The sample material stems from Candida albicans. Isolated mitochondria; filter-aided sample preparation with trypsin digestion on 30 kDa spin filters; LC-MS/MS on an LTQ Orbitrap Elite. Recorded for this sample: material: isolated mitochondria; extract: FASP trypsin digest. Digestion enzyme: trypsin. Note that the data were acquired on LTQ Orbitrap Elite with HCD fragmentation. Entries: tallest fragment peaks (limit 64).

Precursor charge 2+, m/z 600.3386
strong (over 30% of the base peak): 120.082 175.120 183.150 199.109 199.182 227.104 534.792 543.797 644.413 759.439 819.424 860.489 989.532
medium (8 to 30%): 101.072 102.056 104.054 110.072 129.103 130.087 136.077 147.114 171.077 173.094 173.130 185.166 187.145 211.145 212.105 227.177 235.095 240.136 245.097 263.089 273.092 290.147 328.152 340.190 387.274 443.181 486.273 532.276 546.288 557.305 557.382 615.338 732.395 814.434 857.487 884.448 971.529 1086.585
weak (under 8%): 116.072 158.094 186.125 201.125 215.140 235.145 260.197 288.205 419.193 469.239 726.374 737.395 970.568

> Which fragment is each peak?
- 175.120: y1 +R
- 288.205: y2 +L
- 387.274: y3 +V
- 557.382: y5 +GL
- 644.413: y6 +S
- 759.439: y7 +D
- 860.489: y8 +T
- 989.532: y9 +E
- 1086.585: y10 +P
- 543.797: y10^2+
- 211.145: b2 +LP
- 340.190: b3 +E
- 158.094: y1-17
- 971.529: y9-18
- 534.792: y10-18^2+
- 183.150: a2
- 199.109: internal PE-28
- 227.104: internal PE
- 328.152: internal PET
- 443.181: internal PETD
- 102.056: Imm-E

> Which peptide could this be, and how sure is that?
LPETDSGLVLR, 99%

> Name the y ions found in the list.
y1, y2, y3, y5, y6, y7, y8, y9 and y10.

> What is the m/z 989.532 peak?
m/z 989.532 is identified as y9, representing the last 9 residues (ETDSGLVLR), charge 1+.